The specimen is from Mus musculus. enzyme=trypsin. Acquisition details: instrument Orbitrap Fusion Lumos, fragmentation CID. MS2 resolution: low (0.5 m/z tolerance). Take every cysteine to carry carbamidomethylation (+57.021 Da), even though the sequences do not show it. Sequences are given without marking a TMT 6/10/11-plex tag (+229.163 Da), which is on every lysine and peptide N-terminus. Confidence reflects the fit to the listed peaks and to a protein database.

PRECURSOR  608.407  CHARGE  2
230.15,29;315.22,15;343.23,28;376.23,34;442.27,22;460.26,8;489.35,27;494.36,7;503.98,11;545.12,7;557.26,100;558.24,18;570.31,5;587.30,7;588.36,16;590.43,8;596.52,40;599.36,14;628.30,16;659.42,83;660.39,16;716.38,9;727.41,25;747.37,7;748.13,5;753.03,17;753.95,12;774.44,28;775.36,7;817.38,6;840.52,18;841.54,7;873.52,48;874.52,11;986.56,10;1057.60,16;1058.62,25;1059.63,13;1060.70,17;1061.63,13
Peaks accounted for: 557.26: b3; 659.42: y4; 873.52: y6; 376.23: y1; 774.44: y5; 343.23: b1; 489.35: y2; 727.41: b5; 442.27: b2; 558.24: b3 M+1; 840.52: b6; 660.39: y4 M+1; 628.30: b4; 588.36: y3; 315.22: a1; 599.36: parent-H2O++; 874.52: y6 M+1; 775.36: y5 M+1; 841.54: b6 M+1; 570.31: y3-H2O
Possible sequences: {"IVDAVIK": 0.99}
Elemental formula: C51[13C]8H104N10[15N]2O14
Monoisotopic mass: 1214.8004 Da
Explained intensity: 67%
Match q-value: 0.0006
Source protein: SWI/SNF-related matrix-associated actin-dependent regulator of chromatin subfamily A member 4 (Smarca4, Q3TKT4)
Position in protein: 1432-1438
Neutral mass: 1214.799 Da
Order not fixed by the main ion series: none